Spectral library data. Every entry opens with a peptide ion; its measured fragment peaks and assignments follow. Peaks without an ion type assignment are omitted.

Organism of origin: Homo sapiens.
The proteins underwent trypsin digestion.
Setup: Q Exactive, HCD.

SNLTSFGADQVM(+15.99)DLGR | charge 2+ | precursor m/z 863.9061
[120.081, 106] = imm. F|[174.087, 65] = a2|[175.118, 120] = y1|[185.055, 85] = b2-17|[202.082, 999] = b2|[215.139, 90] = int. LT|[232.140, 201] = y2|[315.165, 304] = b3
[345.224, 377] = y3|[398.202, 83] = b4-18|[399.188, 85] = b4-17|[416.213, 79] = b4|[460.249, 147] = y4|[485.233, 73] = b5-18|[543.288, 75] = y5-64|[607.282, 134] = y5
[642.357, 74] = y6-64|[706.350, 102] = y6|[770.415, 168] = y7-64|[834.405, 137] = y7|[885.442, 165] = y8-64|[949.438, 203] = y8|[956.481, 90] = y9-64|[1013.501, 545] = y10-64
[1020.482, 168] = y9|[1077.498, 479] = y10|[1160.565, 308] = y11-64|[1224.564, 284] = y11|[1247.598, 437] = y12-64|[1311.598, 305] = y12|[1348.643, 204] = y13-64|[1412.639, 166] = y13
Posterior probability: 0.99

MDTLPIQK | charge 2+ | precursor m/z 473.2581
[129.102, 245] = y1-18|[130.086, 113] = y1-17|[147.112, 193] = y1|[219.079, 179] = a2|[247.074, 356] = b2|[257.160, 201] = y2-18|[258.144, 312] = y2-17|[275.171, 273] = y2
[330.111, 124] = b3-18|[339.202, 340] = int. PIQ|[348.122, 147] = b3|[485.307, 999] = y4|[598.394, 89] = y5|[699.439, 161] = y6|[814.463, 236] = y7
Posterior probability: 0.99